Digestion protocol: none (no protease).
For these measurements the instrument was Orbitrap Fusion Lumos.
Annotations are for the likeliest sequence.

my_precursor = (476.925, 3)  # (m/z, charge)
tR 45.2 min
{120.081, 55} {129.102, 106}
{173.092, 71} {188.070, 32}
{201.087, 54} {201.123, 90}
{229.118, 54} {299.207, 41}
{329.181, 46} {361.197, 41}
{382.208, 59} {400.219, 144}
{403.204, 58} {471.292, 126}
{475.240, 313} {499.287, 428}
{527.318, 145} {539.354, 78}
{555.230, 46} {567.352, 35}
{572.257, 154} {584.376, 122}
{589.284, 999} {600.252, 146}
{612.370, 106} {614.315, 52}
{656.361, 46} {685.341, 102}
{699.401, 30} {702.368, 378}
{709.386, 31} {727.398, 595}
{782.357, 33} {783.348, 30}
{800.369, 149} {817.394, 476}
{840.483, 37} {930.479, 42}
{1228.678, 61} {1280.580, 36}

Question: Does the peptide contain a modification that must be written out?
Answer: No, there is none to report.

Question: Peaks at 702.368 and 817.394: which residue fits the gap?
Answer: Difference 115.026, in line with aspartate (D) (residue mass 115.027).

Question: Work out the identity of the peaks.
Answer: 361.197: y2 +RW | 475.240: y3 +N | 589.284: y4 +N | 702.368: y5 +L | 817.394: y6 +D | 930.479: y7 +I | 1228.678: y10 +KAV | 201.087: b2 +AE | 329.181: b3 +K | 400.219: b4 +A | 499.287: b5 +V | 612.370: b6 +I | 727.398: b7 +D | 840.483: b8 +L | 572.257: y4-NH3 | 685.341: y5-NH3 | 800.369: y6-NH3 | 382.208: b4-H2O | 709.386: b7-H2O | 173.092: a2 | 471.292: a5 | 584.376: a6 | 699.401: a7 | 201.123: int ID-CO | 229.118: int ID | 299.207: int KAV

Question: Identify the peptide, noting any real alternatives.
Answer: AEKAVIDLNNRW
Confidence: confident